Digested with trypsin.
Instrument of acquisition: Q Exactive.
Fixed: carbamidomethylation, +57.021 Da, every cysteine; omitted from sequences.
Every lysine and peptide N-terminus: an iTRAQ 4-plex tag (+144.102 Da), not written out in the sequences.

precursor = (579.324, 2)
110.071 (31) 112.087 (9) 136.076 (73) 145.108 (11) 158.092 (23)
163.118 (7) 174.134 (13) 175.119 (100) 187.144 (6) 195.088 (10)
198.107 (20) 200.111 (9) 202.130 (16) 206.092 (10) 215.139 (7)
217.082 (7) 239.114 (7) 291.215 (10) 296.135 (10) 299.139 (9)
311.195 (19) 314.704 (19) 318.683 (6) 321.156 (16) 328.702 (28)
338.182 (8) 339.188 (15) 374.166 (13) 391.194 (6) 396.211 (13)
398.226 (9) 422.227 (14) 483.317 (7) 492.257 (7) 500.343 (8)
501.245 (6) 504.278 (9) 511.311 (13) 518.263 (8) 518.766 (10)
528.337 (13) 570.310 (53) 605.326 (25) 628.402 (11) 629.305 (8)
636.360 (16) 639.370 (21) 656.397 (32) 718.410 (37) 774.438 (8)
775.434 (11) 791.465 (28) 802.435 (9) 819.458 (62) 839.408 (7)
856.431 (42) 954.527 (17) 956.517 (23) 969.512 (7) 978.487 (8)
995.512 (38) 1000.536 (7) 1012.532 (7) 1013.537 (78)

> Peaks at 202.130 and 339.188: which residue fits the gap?
The distance between the peaks is 137.058, which fits the residue mass of histidine (H), 137.059.

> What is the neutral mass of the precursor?
1156.633 Da, i.e. (m/z − 1.00728) × 2.

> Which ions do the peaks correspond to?
y1 (175.12), y3 (391.19), y4 (504.28), y5 (605.33), y6 (718.41), y7 (819.46), y8 (956.52), b1 (202.13), b2 (339.19), y1-NH3 (158.09), y3-NH3 (374.17), y7-NH3 (802.44), b3-H2O (422.23), b5-H2O (636.36), b5-H2O++ (318.68), a1 (174.13), a2 (311.20), int TL-CO (187.14), int TL (215.14), int SE (217.08), int HT (239.11), H immonium (110.07), R-NH3 immonium (112.09), tag ion (145.11)

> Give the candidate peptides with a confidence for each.
GHTLTLSER
Assignment confidence: 0.99

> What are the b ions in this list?
b1 and b2.

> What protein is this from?
Propionyl-CoA carboxylase alpha chain, mitochondrial (Pcca, Q91ZA3), residues 510 to 518.

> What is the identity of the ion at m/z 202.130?
m/z 202.130 is b1: the first residue (G), charge 1+.